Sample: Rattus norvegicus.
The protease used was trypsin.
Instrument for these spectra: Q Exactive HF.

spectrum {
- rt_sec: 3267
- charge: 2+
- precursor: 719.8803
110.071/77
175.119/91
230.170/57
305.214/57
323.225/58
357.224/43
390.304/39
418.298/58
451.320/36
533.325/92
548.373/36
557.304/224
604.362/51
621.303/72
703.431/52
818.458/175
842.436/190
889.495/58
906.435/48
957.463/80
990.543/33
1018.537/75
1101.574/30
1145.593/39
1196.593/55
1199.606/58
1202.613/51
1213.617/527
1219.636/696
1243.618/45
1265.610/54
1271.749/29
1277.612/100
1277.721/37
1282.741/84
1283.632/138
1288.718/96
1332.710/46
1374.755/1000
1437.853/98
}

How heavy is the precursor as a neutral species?
1437.746 Da, obtained as 2 × (m/z − 1.00728).

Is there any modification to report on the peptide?
Yep: a TMTpro tag on the N-terminus and oxidation on M8.

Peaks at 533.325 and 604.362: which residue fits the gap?
Gap of 71.037 observed, consistent with residue mass 71.037 for alanine (A).

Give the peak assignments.
557.304 = y_5-64, 842.436 = y_8-64, 818.458 = b_5, 533.325 = b_2, 175.119 = y_1, 957.463 = y_9-64, 1018.537 = b_7, 621.303 = y_5, 889.495 = b_6, 418.298 = b_1, 305.214 = tag ion, 703.431 = b_4, 604.362 = b_3, 906.435 = y_8, 357.224 = y_3-64, 390.304 = a_1, 990.543 = a_7, 1101.574 = b_8-64

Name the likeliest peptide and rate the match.
(tmtpro)-IDAVDAEM(ox)VR (99%)

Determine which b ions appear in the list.
b1, b2, b3, b4, b5, b6 and b7.

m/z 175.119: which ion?
For m/z 175.119, the assignment is y_1: the last residue (R), charge 1+.

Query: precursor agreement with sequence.
m/z calculated: 719.8802. Resulting error: +0.2 ppm.

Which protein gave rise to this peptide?
Mitochondrial-processing peptidase subunit beta (Pmpcb, Q03346), residues 442 to 451.